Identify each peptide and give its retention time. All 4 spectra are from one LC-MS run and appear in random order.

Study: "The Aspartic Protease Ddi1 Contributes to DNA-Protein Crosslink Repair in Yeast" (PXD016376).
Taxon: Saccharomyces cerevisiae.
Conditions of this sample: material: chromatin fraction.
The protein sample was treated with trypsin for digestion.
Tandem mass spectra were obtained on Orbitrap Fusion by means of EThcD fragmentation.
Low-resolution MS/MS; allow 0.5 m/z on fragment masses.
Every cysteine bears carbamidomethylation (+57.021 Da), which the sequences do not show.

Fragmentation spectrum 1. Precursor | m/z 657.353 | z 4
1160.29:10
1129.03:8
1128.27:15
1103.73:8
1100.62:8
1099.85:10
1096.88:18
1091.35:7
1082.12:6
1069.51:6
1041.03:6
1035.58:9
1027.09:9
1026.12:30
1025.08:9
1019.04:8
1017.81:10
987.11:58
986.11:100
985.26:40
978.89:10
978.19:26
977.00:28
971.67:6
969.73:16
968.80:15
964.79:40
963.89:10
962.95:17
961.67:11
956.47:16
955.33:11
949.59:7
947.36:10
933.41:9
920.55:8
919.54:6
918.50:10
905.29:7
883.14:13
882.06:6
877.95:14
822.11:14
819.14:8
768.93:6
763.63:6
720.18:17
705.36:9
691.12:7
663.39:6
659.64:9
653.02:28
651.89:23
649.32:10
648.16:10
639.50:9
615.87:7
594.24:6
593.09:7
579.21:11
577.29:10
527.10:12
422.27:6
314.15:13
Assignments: {"c3": 422.27, "z5 or b5": 577.29, "z11++": 651.89, "c13++": 720.18, "z15++": 883.14, "c16++": 918.50, "z8": 955.33, "z18++ or b18++": 1017.81, "c19++": 1099.85, "z20++": 1103.73, "c20++": 1128.27, "z21++": 1160.29}
Best hit: KYIATIGVEVHPLSFYTNFGEIK (0.95)
Retention time: 59.2 min

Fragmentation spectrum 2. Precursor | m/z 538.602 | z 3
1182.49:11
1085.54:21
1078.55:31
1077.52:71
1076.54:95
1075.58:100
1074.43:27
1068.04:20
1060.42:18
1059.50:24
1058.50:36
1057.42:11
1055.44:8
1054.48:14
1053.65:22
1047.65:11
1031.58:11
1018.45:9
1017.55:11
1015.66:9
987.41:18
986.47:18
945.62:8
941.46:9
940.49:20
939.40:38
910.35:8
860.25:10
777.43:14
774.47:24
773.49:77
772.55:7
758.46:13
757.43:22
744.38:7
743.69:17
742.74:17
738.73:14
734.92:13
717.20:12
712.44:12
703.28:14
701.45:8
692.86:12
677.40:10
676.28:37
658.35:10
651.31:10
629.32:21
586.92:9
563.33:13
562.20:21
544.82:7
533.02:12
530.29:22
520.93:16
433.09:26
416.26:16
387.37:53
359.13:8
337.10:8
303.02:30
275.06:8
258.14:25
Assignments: {"a2": 258.14, "z3": 275.06, "c2": 303.02, "c3": 416.26, "z5": 433.09, "c4": 530.29, "z6": 562.20, "c5": 629.32, "z7": 676.28, "c13++ or y13++": 742.74, "c7": 939.40, "z9": 986.47, "c8": 1053.65, "z10": 1085.54, "c9": 1182.49}
Best hit: ERLNVYFNEASSGK (0.99)
Retention time: 35.7 min

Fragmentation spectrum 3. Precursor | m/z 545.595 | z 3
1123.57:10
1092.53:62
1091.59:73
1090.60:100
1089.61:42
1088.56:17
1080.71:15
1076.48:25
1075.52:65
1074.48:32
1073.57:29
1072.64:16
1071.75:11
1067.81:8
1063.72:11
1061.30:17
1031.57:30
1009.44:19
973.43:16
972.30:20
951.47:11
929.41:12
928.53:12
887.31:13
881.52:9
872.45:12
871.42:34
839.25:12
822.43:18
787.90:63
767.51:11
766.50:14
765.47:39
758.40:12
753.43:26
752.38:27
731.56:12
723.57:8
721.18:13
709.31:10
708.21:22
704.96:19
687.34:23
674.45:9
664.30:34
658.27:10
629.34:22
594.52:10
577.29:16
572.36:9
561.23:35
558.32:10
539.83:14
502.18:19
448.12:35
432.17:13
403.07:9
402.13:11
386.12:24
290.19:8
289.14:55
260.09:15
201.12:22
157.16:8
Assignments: {"z2": 260.09, "c2": 289.14, "c3": 402.13, "z4": 432.17, "y4": 448.12, "z5": 561.23, "y5": 577.29, "b5-H2O": 629.34, "c5": 664.30, "z11++": 674.45, "z6": 708.21, "z12++": 752.38, "c6": 765.47, "z7": 871.42, "y7": 887.31, "c7": 928.53, "z8": 972.30, "c8": 1075.52}
Best hit: DRLYVTYFEGDEK (0.99)
Retention time: 46.5 min

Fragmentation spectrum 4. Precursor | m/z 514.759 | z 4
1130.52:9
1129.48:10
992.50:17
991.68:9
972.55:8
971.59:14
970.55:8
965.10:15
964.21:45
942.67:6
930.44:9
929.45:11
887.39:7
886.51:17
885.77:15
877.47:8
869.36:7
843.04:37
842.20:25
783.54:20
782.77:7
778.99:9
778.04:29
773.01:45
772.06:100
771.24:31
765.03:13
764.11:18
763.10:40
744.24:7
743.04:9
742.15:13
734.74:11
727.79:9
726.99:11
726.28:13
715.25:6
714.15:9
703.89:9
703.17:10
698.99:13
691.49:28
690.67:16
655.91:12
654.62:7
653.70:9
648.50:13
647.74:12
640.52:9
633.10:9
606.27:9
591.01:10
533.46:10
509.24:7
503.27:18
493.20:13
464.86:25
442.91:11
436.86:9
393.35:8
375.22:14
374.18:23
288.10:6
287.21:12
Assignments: {"z2": 287.21, "z3": 374.18, "c4": 493.20, "z4": 503.27, "z9++": 533.46, "z10++": 591.01, "c5": 606.27, "z11++": 640.52, "y11++": 648.50, "y12++": 698.99, "z13++": 726.28, "c14++": 778.04, "c8": 877.47, "c17++": 964.21, "c9": 992.50, "c10": 1129.48}
Best hit: VDCTLATVDHNIPTESRK (0.99)
Retention time: 32.9 min